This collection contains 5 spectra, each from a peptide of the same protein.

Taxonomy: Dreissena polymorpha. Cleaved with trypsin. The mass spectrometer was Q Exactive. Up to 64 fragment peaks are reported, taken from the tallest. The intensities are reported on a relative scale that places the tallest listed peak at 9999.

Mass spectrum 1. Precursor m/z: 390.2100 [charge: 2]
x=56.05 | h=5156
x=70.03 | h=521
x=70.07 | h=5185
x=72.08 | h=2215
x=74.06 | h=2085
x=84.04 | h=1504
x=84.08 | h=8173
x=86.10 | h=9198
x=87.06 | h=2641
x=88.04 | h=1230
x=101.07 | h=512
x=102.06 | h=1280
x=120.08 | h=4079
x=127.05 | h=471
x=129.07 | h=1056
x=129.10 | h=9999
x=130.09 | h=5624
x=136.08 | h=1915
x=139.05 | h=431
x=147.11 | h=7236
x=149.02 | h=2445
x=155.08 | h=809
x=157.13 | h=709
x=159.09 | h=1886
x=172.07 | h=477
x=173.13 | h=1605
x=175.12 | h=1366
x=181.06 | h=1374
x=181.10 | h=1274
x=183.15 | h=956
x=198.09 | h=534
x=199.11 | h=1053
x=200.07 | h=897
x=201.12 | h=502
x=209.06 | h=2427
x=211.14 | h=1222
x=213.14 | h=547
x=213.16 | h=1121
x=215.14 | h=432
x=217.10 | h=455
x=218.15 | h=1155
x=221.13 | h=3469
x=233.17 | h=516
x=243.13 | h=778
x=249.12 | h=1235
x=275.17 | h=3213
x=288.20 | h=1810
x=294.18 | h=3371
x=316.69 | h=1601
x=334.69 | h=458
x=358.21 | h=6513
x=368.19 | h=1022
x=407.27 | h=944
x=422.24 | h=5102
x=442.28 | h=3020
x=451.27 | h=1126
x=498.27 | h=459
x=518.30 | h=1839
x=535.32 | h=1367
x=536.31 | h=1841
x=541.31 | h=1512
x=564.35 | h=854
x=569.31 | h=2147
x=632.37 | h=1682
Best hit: M[+15.9949]PLFGAK [confident]
Peaks accounted for:
x=56.05 | h=5156 | id=none
x=70.03 | h=521 | id=none
x=70.07 | h=5185 | id=imm(P)
x=72.08 | h=2215 | id=none
x=74.06 | h=2085 | id=none
x=84.04 | h=1504 | id=none
x=84.08 | h=8173 | id=imm(K-NH3)
x=86.10 | h=9198 | id=imm(L/I)
x=87.06 | h=2641 | id=none
x=88.04 | h=1230 | id=none
x=101.07 | h=512 | id=none
x=102.06 | h=1280 | id=none
x=120.08 | h=4079 | id=imm(F)
x=127.05 | h=471 | id=none
x=129.07 | h=1056 | id=none
x=129.10 | h=9999 | id=y1-H2O
x=130.09 | h=5624 | id=y1-NH3
x=136.08 | h=1915 | id=none
x=139.05 | h=431 | id=none
x=147.11 | h=7236 | id=y1
x=149.02 | h=2445 | id=none
x=155.08 | h=809 | id=none
x=157.13 | h=709 | id=none
x=159.09 | h=1886 | id=none
x=172.07 | h=477 | id=none
x=173.13 | h=1605 | id=none
x=175.12 | h=1366 | id=none
x=181.06 | h=1374 | id=none
x=181.10 | h=1274 | id=b2-CH4SO
x=183.15 | h=956 | id=none
x=198.09 | h=534 | id=none
x=199.11 | h=1053 | id=none
x=200.07 | h=897 | id=none
x=201.12 | h=502 | id=y2-NH3
x=209.06 | h=2427 | id=none
x=211.14 | h=1222 | id=none
x=213.14 | h=547 | id=none
x=213.16 | h=1121 | id=none
x=215.14 | h=432 | id=none
x=217.10 | h=455 | id=a2
x=218.15 | h=1155 | id=y2
x=221.13 | h=3469 | id=none
x=233.17 | h=516 | id=none
x=243.13 | h=778 | id=none
x=249.12 | h=1235 | id=none
x=275.17 | h=3213 | id=y3
x=288.20 | h=1810 | id=none
x=294.18 | h=3371 | id=b3-CH4SO
x=316.69 | h=1601 | id=y6(2+)
x=334.69 | h=458 | id=none
x=358.21 | h=6513 | id=prec-CH4SO(2+)
x=368.19 | h=1022 | id=none
x=407.27 | h=944 | id=none
x=422.24 | h=5102 | id=y4
x=442.28 | h=3020 | id=none
x=451.27 | h=1126 | id=none
x=498.27 | h=459 | id=b5-CH4SO
x=518.30 | h=1839 | id=y5-NH3
x=535.32 | h=1367 | id=y5
x=536.31 | h=1841 | id=none
x=541.31 | h=1512 | id=none
x=564.35 | h=854 | id=none
x=569.31 | h=2147 | id=b6-CH4SO
x=632.37 | h=1682 | id=y6

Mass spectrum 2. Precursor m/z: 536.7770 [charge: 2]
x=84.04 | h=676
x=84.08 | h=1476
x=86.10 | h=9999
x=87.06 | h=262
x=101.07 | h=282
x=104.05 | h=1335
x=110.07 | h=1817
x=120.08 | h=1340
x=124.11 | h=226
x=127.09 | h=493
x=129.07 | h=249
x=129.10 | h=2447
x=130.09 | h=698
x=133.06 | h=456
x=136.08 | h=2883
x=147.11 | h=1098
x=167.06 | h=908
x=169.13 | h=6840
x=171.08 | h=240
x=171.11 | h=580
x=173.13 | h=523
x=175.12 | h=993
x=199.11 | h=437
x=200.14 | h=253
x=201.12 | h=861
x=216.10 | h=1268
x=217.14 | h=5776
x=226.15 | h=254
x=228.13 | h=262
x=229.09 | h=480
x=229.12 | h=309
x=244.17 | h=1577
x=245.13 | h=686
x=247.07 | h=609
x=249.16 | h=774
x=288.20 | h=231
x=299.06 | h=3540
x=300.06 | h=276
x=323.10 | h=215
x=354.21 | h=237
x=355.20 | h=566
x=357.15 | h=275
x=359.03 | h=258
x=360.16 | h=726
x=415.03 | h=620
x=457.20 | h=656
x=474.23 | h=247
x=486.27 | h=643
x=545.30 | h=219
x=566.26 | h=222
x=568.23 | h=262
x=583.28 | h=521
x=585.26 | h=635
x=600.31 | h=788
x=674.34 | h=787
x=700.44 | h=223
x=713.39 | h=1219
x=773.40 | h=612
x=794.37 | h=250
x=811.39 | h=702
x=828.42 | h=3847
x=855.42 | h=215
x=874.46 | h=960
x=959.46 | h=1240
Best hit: IMDLNNQPK [confident]
Peaks accounted for:
x=84.04 | h=676 | id=imm(Q-NH3)
x=84.08 | h=1476 | id=imm(K-NH3)
x=86.10 | h=9999 | id=imm(L/I)
x=87.06 | h=262 | id=imm(N)
x=101.07 | h=282 | id=imm(Q)
x=104.05 | h=1335 | id=imm(M)
x=110.07 | h=1817 | id=none
x=120.08 | h=1340 | id=none
x=124.11 | h=226 | id=none
x=127.09 | h=493 | id=none
x=129.07 | h=249 | id=none
x=129.10 | h=2447 | id=y1-H2O
x=130.09 | h=698 | id=y1-NH3
x=133.06 | h=456 | id=none
x=136.08 | h=2883 | id=none
x=147.11 | h=1098 | id=y1
x=167.06 | h=908 | id=none
x=169.13 | h=6840 | id=none
x=171.08 | h=240 | id=none
x=171.11 | h=580 | id=none
x=173.13 | h=523 | id=none
x=175.12 | h=993 | id=none
x=199.11 | h=437 | id=none
x=200.14 | h=253 | id=int LN-CO
x=201.12 | h=861 | id=int DL-CO
x=216.10 | h=1268 | id=none
x=217.14 | h=5776 | id=a2
x=226.15 | h=254 | id=y2-H2O
x=228.13 | h=262 | id=int LN
x=229.09 | h=480 | id=int NN
x=229.12 | h=309 | id=int DL
x=244.17 | h=1577 | id=y2
x=245.13 | h=686 | id=b2
x=247.07 | h=609 | id=int MD
x=249.16 | h=774 | id=none
x=288.20 | h=231 | id=none
x=299.06 | h=3540 | id=none
x=300.06 | h=276 | id=none
x=323.10 | h=215 | id=none
x=354.21 | h=237 | id=y3-H2O
x=355.20 | h=566 | id=y3-NH3
x=357.15 | h=275 | id=int NNQ
x=359.03 | h=258 | id=none
x=360.16 | h=726 | id=b3
x=415.03 | h=620 | id=none
x=457.20 | h=656 | id=int DLNN
x=474.23 | h=247 | id=none
x=486.27 | h=643 | id=y4
x=545.30 | h=219 | id=none
x=566.26 | h=222 | id=none
x=568.23 | h=262 | id=none
x=583.28 | h=521 | id=y5-NH3
x=585.26 | h=635 | id=none
x=600.31 | h=788 | id=y5
x=674.34 | h=787 | id=none
x=700.44 | h=223 | id=none
x=713.39 | h=1219 | id=y6
x=773.40 | h=612 | id=none
x=794.37 | h=250 | id=none
x=811.39 | h=702 | id=y7-NH3
x=828.42 | h=3847 | id=y7
x=855.42 | h=215 | id=none
x=874.46 | h=960 | id=none
x=959.46 | h=1240 | id=y8

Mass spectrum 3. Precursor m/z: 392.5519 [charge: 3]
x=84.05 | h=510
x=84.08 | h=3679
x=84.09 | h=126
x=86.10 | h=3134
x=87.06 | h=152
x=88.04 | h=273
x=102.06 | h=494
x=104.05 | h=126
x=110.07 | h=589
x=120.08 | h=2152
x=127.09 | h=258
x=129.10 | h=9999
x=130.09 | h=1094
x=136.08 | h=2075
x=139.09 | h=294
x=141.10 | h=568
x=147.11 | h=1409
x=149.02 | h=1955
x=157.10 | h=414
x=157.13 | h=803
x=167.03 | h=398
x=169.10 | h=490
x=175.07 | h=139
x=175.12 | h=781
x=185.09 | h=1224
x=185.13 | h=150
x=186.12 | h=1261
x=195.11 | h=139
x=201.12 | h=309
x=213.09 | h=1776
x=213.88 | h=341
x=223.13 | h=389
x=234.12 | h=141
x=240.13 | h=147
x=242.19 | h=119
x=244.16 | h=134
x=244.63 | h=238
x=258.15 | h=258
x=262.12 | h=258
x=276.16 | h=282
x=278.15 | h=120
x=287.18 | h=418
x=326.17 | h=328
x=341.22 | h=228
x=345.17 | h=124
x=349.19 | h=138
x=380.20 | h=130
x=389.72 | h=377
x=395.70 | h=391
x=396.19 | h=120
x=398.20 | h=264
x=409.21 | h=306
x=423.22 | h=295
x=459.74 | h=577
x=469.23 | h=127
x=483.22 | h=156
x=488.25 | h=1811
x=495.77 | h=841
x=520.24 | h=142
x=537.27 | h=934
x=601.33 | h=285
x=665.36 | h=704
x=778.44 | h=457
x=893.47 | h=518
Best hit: GKPDIKNFEK [confident]
Peaks accounted for:
x=84.05 | h=510 | id=imm(E-H2O)
x=84.08 | h=3679 | id=imm(K-NH3)
x=84.09 | h=126 | id=none
x=86.10 | h=3134 | id=imm(L/I)
x=87.06 | h=152 | id=imm(N)
x=88.04 | h=273 | id=imm(D)
x=102.06 | h=494 | id=imm(E)
x=104.05 | h=126 | id=none
x=110.07 | h=589 | id=none
x=120.08 | h=2152 | id=imm(F)
x=127.09 | h=258 | id=none
x=129.10 | h=9999 | id=y1-H2O
x=130.09 | h=1094 | id=y1-NH3
x=136.08 | h=2075 | id=none
x=139.09 | h=294 | id=none
x=141.10 | h=568 | id=none
x=147.11 | h=1409 | id=y1
x=149.02 | h=1955 | id=none
x=157.10 | h=414 | id=none
x=157.13 | h=803 | id=none
x=167.03 | h=398 | id=none
x=169.10 | h=490 | id=b2-NH3
x=175.07 | h=139 | id=none
x=175.12 | h=781 | id=none
x=185.09 | h=1224 | id=none
x=185.13 | h=150 | id=none
x=186.12 | h=1261 | id=b2
x=195.11 | h=139 | id=none
x=201.12 | h=309 | id=none
x=213.09 | h=1776 | id=none
x=213.88 | h=341 | id=none
x=223.13 | h=389 | id=none
x=234.12 | h=141 | id=none
x=240.13 | h=147 | id=none
x=242.19 | h=119 | id=none
x=244.16 | h=134 | id=none
x=244.63 | h=238 | id=none
x=258.15 | h=258 | id=y2-H2O
x=262.12 | h=258 | id=none
x=276.16 | h=282 | id=y2
x=278.15 | h=120 | id=none
x=287.18 | h=418 | id=none
x=326.17 | h=328 | id=int PDI
x=341.22 | h=228 | id=none
x=345.17 | h=124 | id=none
x=349.19 | h=138 | id=none
x=380.20 | h=130 | id=none
x=389.72 | h=377 | id=y6(2+)
x=395.70 | h=391 | id=none
x=396.19 | h=120 | id=none
x=398.20 | h=264 | id=b4
x=409.21 | h=306 | id=none
x=423.22 | h=295 | id=y3
x=459.74 | h=577 | id=none
x=469.23 | h=127 | id=none
x=483.22 | h=156 | id=none
x=488.25 | h=1811 | id=none
x=495.77 | h=841 | id=y8(2+)
x=520.24 | h=142 | id=y4-NH3
x=537.27 | h=934 | id=y4
x=601.33 | h=285 | id=none
x=665.36 | h=704 | id=y5
x=778.44 | h=457 | id=y6
x=893.47 | h=518 | id=y7

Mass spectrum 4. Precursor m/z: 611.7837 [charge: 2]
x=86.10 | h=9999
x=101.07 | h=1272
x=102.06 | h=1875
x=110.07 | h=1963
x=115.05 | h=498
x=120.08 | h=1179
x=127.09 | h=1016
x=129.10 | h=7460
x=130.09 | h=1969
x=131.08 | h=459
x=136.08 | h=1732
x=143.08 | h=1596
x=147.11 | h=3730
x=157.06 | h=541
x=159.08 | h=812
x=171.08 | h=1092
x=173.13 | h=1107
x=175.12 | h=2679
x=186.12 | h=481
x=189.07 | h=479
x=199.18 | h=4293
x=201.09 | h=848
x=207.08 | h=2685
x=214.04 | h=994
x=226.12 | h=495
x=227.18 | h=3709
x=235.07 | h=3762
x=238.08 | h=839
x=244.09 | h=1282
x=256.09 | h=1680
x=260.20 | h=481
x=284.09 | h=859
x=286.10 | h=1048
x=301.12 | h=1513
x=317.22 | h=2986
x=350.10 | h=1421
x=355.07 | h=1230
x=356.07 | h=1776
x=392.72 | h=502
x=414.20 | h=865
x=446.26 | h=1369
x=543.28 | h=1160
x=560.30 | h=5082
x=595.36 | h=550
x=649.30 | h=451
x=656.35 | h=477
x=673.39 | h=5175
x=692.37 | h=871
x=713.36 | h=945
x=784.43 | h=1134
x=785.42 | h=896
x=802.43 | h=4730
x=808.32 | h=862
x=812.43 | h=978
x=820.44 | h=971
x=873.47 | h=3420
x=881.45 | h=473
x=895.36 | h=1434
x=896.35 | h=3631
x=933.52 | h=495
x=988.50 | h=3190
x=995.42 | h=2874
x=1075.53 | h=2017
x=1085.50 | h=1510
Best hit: M[+15.9949]SDAEINEGLK [confident]
Peaks accounted for:
x=86.10 | h=9999 | id=imm(L/I)
x=101.07 | h=1272 | id=none
x=102.06 | h=1875 | id=imm(E)
x=110.07 | h=1963 | id=none
x=115.05 | h=498 | id=none
x=120.08 | h=1179 | id=none
x=127.09 | h=1016 | id=none
x=129.10 | h=7460 | id=y1-H2O
x=130.09 | h=1969 | id=y1-NH3
x=131.08 | h=459 | id=none
x=136.08 | h=1732 | id=none
x=143.08 | h=1596 | id=none
x=147.11 | h=3730 | id=y1
x=157.06 | h=541 | id=none
x=159.08 | h=812 | id=none
x=171.08 | h=1092 | id=b2-CH4SO
x=173.13 | h=1107 | id=none
x=175.12 | h=2679 | id=none
x=186.12 | h=481 | id=none
x=189.07 | h=479 | id=none
x=199.18 | h=4293 | id=none
x=201.09 | h=848 | id=int AE
x=207.08 | h=2685 | id=a2
x=214.04 | h=994 | id=none
x=226.12 | h=495 | id=none
x=227.18 | h=3709 | id=none
x=235.07 | h=3762 | id=b2
x=238.08 | h=839 | id=none
x=244.09 | h=1282 | id=int NE
x=256.09 | h=1680 | id=none
x=260.20 | h=481 | id=y2
x=284.09 | h=859 | id=none
x=286.10 | h=1048 | id=b3-CH4SO
x=301.12 | h=1513 | id=int NEG
x=317.22 | h=2986 | id=y3
x=350.10 | h=1421 | id=b3
x=355.07 | h=1230 | id=none
x=356.07 | h=1776 | id=none
x=392.72 | h=502 | id=none
x=414.20 | h=865 | id=int INEG
x=446.26 | h=1369 | id=y4
x=543.28 | h=1160 | id=y5-NH3
x=560.30 | h=5082 | id=y5
x=595.36 | h=550 | id=none
x=649.30 | h=451 | id=none
x=656.35 | h=477 | id=none
x=673.39 | h=5175 | id=y6
x=692.37 | h=871 | id=none
x=713.36 | h=945 | id=none
x=784.43 | h=1134 | id=none
x=785.42 | h=896 | id=none
x=802.43 | h=4730 | id=y7
x=808.32 | h=862 | id=none
x=812.43 | h=978 | id=none
x=820.44 | h=971 | id=none
x=873.47 | h=3420 | id=y8
x=881.45 | h=473 | id=none
x=895.36 | h=1434 | id=none
x=896.35 | h=3631 | id=none
x=933.52 | h=495 | id=none
x=988.50 | h=3190 | id=y9
x=995.42 | h=2874 | id=none
x=1075.53 | h=2017 | id=y10
x=1085.50 | h=1510 | id=none

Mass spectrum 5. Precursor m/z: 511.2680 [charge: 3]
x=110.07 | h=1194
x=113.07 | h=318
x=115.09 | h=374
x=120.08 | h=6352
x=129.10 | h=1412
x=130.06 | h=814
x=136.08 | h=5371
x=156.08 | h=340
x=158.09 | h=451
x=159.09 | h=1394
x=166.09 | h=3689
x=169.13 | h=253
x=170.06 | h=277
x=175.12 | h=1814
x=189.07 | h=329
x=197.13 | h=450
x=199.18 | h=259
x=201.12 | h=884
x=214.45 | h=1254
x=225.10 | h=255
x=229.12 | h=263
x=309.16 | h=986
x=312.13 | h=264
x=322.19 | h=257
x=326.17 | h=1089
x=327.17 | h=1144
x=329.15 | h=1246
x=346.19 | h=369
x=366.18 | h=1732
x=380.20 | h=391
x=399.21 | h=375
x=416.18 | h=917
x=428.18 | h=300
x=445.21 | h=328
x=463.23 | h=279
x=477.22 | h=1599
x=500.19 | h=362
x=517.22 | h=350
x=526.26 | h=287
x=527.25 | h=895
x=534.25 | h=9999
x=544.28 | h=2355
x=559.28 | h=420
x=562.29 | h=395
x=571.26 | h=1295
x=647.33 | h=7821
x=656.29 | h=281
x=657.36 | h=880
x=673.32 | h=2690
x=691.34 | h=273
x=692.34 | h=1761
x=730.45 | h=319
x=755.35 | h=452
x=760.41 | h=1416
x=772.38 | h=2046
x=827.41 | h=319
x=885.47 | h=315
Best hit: DIKSDNVLLGMNGR [confident]
Peaks accounted for:
x=110.07 | h=1194 | id=none
x=113.07 | h=318 | id=none
x=115.09 | h=374 | id=none
x=120.08 | h=6352 | id=none
x=129.10 | h=1412 | id=none
x=130.06 | h=814 | id=none
x=136.08 | h=5371 | id=none
x=156.08 | h=340 | id=none
x=158.09 | h=451 | id=y1-NH3
x=159.09 | h=1394 | id=none
x=166.09 | h=3689 | id=none
x=169.13 | h=253 | id=none
x=170.06 | h=277 | id=none
x=175.12 | h=1814 | id=y1
x=189.07 | h=329 | id=int GM
x=197.13 | h=450 | id=none
x=199.18 | h=259 | id=none
x=201.12 | h=884 | id=a2
x=214.45 | h=1254 | id=none
x=225.10 | h=255 | id=none
x=229.12 | h=263 | id=b2
x=309.16 | h=986 | id=none
x=312.13 | h=264 | id=none
x=322.19 | h=257 | id=none
x=326.17 | h=1089 | id=none
x=327.17 | h=1144 | id=none
x=329.15 | h=1246 | id=none
x=346.19 | h=369 | id=y3
x=366.18 | h=1732 | id=none
x=380.20 | h=391 | id=none
x=399.21 | h=375 | id=none
x=416.18 | h=917 | id=int SDNV
x=428.18 | h=300 | id=none
x=445.21 | h=328 | id=int KSDN
x=463.23 | h=279 | id=none
x=477.22 | h=1599 | id=y4
x=500.19 | h=362 | id=none
x=517.22 | h=350 | id=y5-NH3
x=526.26 | h=287 | id=none
x=527.25 | h=895 | id=none
x=534.25 | h=9999 | id=y5
x=544.28 | h=2355 | id=none
x=559.28 | h=420 | id=b5
x=562.29 | h=395 | id=none
x=571.26 | h=1295 | id=none
x=647.33 | h=7821 | id=y6
x=656.29 | h=281 | id=b6-NH3
x=657.36 | h=880 | id=none
x=673.32 | h=2690 | id=b6
x=691.34 | h=273 | id=none
x=692.34 | h=1761 | id=none
x=730.45 | h=319 | id=none
x=755.35 | h=452 | id=b7-NH3
x=760.41 | h=1416 | id=y7
x=772.38 | h=2046 | id=b7
x=827.41 | h=319 | id=none
x=885.47 | h=315 | id=b8

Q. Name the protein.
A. non-specific serine/threonine protein kinase (DPMN_004239, A0A9D4MPZ4).

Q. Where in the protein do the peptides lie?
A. MPLFGAK (7-13), MSDAEINEGLK (188-198), IMDLNNQPK (241-249), DIKSDNVLLGMNGR (332-345), GKPDIKNFEK (423-432).

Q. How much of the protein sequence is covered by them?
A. The sequence coverage is 51 of 486 residues, equal to 10%.